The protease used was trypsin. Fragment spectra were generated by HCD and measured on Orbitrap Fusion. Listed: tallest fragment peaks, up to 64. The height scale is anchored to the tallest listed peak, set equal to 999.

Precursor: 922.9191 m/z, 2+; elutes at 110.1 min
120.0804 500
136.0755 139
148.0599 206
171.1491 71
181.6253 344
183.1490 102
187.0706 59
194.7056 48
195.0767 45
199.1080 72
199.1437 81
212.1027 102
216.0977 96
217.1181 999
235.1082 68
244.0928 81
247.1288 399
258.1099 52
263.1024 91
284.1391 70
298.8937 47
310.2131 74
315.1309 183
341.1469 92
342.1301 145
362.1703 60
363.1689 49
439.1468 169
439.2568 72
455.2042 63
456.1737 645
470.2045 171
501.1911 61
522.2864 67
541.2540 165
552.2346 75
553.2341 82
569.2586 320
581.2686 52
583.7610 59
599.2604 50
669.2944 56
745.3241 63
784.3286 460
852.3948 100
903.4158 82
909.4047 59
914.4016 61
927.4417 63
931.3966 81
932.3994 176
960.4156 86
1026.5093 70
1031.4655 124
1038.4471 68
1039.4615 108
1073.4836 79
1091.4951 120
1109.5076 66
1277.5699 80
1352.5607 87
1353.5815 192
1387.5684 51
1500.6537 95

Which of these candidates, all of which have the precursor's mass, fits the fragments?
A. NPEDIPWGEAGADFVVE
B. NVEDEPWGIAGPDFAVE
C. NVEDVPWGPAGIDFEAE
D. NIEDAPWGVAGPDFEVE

Answer: A
The matched b and y ions number 11 for A, 2 for B, 1 for C and 2 for D.

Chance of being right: 0.99
Matched peaks: [(120.0804, "immonium F"), (148.0599, "y1"), (195.0767, "b2-NH3"), (212.1027, "b2"), (244.0928, "internal GAD"), (247.1288, "y2"), (258.1099, "internal GEA"), (315.1309, "internal GEAG"), (341.1469, "b3"), (342.1301, "internal PED"), (362.1703, "internal DFV"), (439.1468, "b4-NH3"), (456.1737, "b4"), (470.2045, "internal PWGE"), (552.2346, "b5-NH3"), (569.2586, "b5"), (852.3948, "b7"), (909.4047, "b8"), (914.4016, "prec-NH3^2"), (1038.4471, "b9"), (1091.4951, "b10-H2O"), (1109.5076, "b10"), (1352.5607, "b13")]